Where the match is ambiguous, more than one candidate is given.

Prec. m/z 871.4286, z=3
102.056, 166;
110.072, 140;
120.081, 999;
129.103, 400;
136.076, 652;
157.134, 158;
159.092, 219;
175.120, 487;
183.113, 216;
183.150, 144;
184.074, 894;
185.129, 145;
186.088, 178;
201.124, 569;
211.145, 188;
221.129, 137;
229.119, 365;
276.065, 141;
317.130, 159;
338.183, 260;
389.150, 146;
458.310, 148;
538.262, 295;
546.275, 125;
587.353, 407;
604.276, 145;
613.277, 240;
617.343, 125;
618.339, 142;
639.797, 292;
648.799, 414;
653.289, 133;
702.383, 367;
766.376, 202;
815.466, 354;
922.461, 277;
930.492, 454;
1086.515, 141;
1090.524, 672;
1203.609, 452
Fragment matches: 175.120 is y1, 458.310 is y4, 587.353 is y5, 702.383 is y6, 815.466 is y7, 930.492 is y8, 1090.524 is y9, 1203.609 is y10, 229.119 is b2, 613.277 is b10++, 648.799 is b11++, 604.276 is b10-H2O++, 639.797 is b11-H2O++, 102.056 is a1, 201.124 is a2, 157.134 is AI-CO internal, 185.129 is AI internal, 276.065 is DC[Carbamidomethyl] internal, 389.150 is C[Carbamidomethyl]VE internal, 110.072 is imm(H)
Rank 1: EVVKHDC[Carbamidomethyl]VEEAILC[Carbamidomethyl]DIDEAVIR
P(correct): 0.99
Theoretical neutral mass: 2611.2622 Da | Precursor error: +0.7 ppm | Matched intensity: 52% | Bond coverage: 11 of 21 | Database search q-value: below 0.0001 | Source protein: Spermidine synthase (spe-3, Q9Y8H7) | Protein's organism: Neurospora crassa | Order not shown by the fragments: E1-V2, V3-E10, A19-I21

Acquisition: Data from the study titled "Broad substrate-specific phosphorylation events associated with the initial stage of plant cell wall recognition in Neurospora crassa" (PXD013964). The biological material was derived from Neurospora crassa. Experimental condition: strain: FGSC 2489; genotype: wild type; medium: Vogel's salts, pre-grown on 2% sucrose; treatment: D-xylose; dose: 2 mM; time: 2 minute. enzyme=trypsin. The instrument in this experiment was Q Exactive.